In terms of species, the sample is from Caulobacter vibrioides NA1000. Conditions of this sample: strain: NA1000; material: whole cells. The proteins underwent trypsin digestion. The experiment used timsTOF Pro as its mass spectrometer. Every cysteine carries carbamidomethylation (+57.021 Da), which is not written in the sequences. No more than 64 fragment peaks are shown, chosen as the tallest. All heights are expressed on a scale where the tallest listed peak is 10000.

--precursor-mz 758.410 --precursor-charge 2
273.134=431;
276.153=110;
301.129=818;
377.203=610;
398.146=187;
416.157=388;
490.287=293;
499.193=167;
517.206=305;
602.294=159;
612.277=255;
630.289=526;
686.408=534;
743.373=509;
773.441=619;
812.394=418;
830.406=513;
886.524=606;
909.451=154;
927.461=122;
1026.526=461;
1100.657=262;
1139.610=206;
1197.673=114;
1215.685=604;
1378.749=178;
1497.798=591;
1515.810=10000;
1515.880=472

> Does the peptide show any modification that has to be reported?
No.

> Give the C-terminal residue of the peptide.
That is lysine (K).

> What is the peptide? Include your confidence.
HYDTILSPVITEK
Reliability: near certain

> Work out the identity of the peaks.
273.13 (a2) | 276.15 (y2) | 301.13 (b2) | 377.20 (y3) | 398.15 (b3-18) | 416.16 (b3) | 490.29 (y4) | 499.19 (b4-18) | 517.21 (b4) | 602.29 (a5) | 612.28 (b5-18) | 630.29 (b5) | 686.41 (y6) | 743.37 (b6) | 773.44 (y7) | 812.39 (b7-18) | 830.41 (b7) | 886.52 (y8) | 909.45 (b8-18) | 927.46 (b8) | 1026.53 (b9) | 1100.66 (y10) | 1139.61 (b10) | 1197.67 (y11-18) | 1215.69 (y11) | 1378.75 (y12) | 1515.81 (precursor)

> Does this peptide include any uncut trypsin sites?
No site was missed.

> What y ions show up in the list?
y2, y3, y4, y6, y7, y8, y10, y11 and y12.

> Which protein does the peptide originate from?
Large ribosomal subunit protein uL23 (rplW, B8H4D6), residues 7 to 19.

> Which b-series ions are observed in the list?
b2, b3, b4, b5, b6, b7, b8, b9 and b10.